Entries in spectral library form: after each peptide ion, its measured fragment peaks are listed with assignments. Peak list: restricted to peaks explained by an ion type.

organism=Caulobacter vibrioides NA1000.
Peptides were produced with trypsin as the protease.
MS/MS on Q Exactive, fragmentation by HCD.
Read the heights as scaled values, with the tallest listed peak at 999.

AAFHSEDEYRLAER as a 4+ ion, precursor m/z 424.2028
120.081 , 414 imm. F
136.075 , 98 imm. Y
143.081 , 81 b2
175.118 , 315 y1
356.169 , 69 int. AFH
404.226 , 313 y6(2+)
468.746 , 201 y7(2+)
468.886 , 477 y11(3+)
488.281 , 88 y4
517.911 , 192 y12(3+)
526.259 , 119 y8(2+)
541.587 , 83 y13(3+)
541.923 , 138 y13(3+) iso1
590.780 , 119 y9(2+)
634.297 , 999 y10(2+)
702.825 , 217 y11(2+)
Confidence: 99%

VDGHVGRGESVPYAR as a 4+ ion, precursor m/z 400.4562
136.076 , 74 imm. Y
158.092 , 50 y1-NH3
167.093 , 52 int. GH-CO
175.119 , 283 y1
187.107 , 128 a2
195.088 , 78 int. GH
215.102 , 44 b2
229.130 , 44 y2-NH3
233.128 , 95 int. PY-CO
237.135 , 54 int. HV
246.156 , 245 y2
253.639 , 552 y4(2+)
261.123 , 50 int. PY
310.114 , 139 int. DGH
332.163 , 46 b10(3+)
381.188 , 77 b8-NH3(2+)
392.193 , 42 y3-NH3
409.222 , 516 y3
443.235 , 141 y12(3+)
454.222 , 190 b9(2+)
462.245 , 53 y13(3+)
488.733 , 238 b10-H2O(2+)
497.738 , 396 b10(2+)
500.581 , 153 y14(3+)
506.272 , 999 y4
538.268 , 43 b11-H2O(2+)
546.282 , 213 y10(2+)
547.278 , 60 b11(2+)
595.817 , 281 y11(2+)
907.445 , 42 b9
976.464 , 63 b10-H2O
994.466 , 75 b10
Confidence: 99%

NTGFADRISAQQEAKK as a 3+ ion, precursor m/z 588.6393
129.102 , 350 y1-H2O
130.086 , 61 y1-NH3
147.112 , 119 y1
188.102 , 277 a2
216.097 , 286 b2
255.108 , 41 b3-H2O
275.207 , 86 y2
346.244 , 72 y3
550.622 , 49 y15(3+)
582.634 , 136 p-H2O(3+)
582.966 , 246 p-NH3(3+)
603.347 , 42 y5
637.345 , 86 y11(2+)
664.349 , 44 y12-NH3(2+)
672.864 , 315 y12(2+)
746.398 , 273 y13(2+)
774.908 , 999 y14(2+)
825.430 , 90 y15(2+)
825.934 , 99 y15(2+) iso1
889.472 , 52 y8
Confidence: 99%

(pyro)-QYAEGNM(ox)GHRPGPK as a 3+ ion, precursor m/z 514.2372
110.071 , 84 imm. H
129.102 , 209 y1-H2O
130.086 , 60 y1-NH3
136.075 , 519 imm. Y
147.112 , 79 y1
155.081 , 89 int. PG
172.072 , 36 int. GN
173.092 , 194 int. AE-CO
201.087 , 322 int. AE
244.165 , 60 y2
247.107 , 999 a2
275.101 , 226 b2
318.143 , 132 a3
346.140 , 177 b3
374.711 , 46 y7(2+)
398.238 , 342 y4
422.872 , 35 y12(3+)
423.205 , 36 y12(3+) iso1
448.233 , 33 y8(2+)
457.170 , 106 b4-H2O
501.764 , 420 y10-CH4SO(2+)
505.255 , 59 y9(2+)
525.249 , 73 y10-NH3(2+)
533.763 , 724 y10(2+)
554.344 , 112 y5
566.285 , 195 y11-CH4SO(2+)
589.278 , 238 y11-H2O(2+)
598.285 , 366 y11(2+)
601.801 , 169 y12-CH4SO(2+)
633.803 , 299 y12(2+)
691.395 , 78 y6
748.423 , 145 y7
Confidence: 99%